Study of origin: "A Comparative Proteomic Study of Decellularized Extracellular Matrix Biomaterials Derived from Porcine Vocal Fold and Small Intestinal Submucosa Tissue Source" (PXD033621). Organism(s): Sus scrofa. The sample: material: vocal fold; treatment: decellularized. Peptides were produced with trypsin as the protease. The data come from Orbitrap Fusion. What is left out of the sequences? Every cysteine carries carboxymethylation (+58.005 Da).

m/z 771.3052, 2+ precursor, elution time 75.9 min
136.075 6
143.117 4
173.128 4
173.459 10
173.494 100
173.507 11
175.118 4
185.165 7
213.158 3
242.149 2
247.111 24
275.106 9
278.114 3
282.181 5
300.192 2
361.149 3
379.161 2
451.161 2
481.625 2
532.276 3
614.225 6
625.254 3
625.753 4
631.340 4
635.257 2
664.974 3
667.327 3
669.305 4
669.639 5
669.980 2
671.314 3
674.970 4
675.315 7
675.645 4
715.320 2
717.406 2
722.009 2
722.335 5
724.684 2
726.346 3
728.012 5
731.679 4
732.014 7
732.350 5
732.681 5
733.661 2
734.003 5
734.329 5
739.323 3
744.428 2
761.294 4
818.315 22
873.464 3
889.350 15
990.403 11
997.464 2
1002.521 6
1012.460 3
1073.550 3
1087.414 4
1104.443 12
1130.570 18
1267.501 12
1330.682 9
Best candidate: CIYNTAGFYCDR (confidence 99%)
Modifications: only the fixed ones
Elemental formula: C66H92N16O23S2
Mass error: -0.3 ppm
Bond coverage: 9 of 11
Stretches of unproven order: C1-I2, C10-D11
Peaks accounted for:
m/z 175.118: y1
m/z 451.161: y3
m/z 614.225: y4
m/z 761.294: y5
m/z 818.315: y6
m/z 889.350: y7
m/z 990.403: y8
m/z 1104.443: y9
m/z 1267.501: y10
m/z 275.106: b2
m/z 1087.414: y9-NH3
m/z 625.254: y10-H2O^2+
m/z 635.257: b5-H2O
m/z 247.111: a2
m/z 361.149: internal YNT-H2O
m/z 379.161: internal YNT
m/z 136.075: immonium Y
m/z 625.753: y10-H2O^2+ isotope